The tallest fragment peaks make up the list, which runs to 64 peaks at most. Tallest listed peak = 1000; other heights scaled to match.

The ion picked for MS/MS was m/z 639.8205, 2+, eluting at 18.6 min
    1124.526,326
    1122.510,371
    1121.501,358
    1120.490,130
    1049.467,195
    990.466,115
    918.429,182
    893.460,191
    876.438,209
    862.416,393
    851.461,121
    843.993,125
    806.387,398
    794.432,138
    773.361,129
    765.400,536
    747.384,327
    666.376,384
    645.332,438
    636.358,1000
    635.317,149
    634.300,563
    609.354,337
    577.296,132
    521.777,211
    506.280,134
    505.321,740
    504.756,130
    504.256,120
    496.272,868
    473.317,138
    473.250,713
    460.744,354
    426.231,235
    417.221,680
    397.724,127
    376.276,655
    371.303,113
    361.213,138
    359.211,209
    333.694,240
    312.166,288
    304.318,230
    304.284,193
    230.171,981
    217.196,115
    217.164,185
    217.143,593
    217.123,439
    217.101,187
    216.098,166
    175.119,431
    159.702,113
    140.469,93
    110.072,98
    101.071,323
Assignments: y1+ +R = 175.12; y3+ +QN = 417.22; y5+ +ID = 645.33; y8+ +GTD = 918.43; b1+ +[TMT6plex]-M = 361.21; b4+ +GTD = 634.30; b5+ +I = 747.38; b6+ +D = 862.42; b7+ +Q = 990.47; immonium Q = 101.07; intact tag = 230.17
Putative peptide: [TMT6plex]-MGTDIDQNR, 98%
Mods: a TMT 6/10/11-plex tag on the N-terminus; Formula: C48[13C]4H88N15[15N]O19S; Monoisotopic mass: 1277.6237 Da; Error: +2.2 ppm; Bonds covered: 6 of 8; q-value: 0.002
Likely interfering peptide: [TMT6plex]-EHLGQGSSQEMEK[TMT6plex]/3 at m/z 640.00, with y1+ = 376.28; b2+ = 496.27; y2+ = 505.32; b3+ = 609.35; y3+ = 636.36; b4+ = 666.38; y4+ = 765.40; b5+ = 794.43; b6+ = 851.46; y5+ = 893.46

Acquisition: Sample species: Rattus norvegicus. The study asks how gonadotropin-releasing hormone (GnRH) stimulation changes protein abundance and protein phosphorylation in the rat adenohypophysis, in relation to FSH synthesis and secretion. Male rats received a GnRH analog (gonadorelin) or served as negative controls, three pooled replicates per group. Samples were TMT-labelled, combined, fractionated by high-pH HPLC and analysed for the proteome and an IMAC-enriched phosphoproteome. Sample conditions: material: adenohypophysis; multiplexed conditions: negative control and GnRH (gonadorelin) treated. Proteins were cut into peptides with trypsin. Mass spectrometer: Q Exactive HF. Fragmentation method: HCD.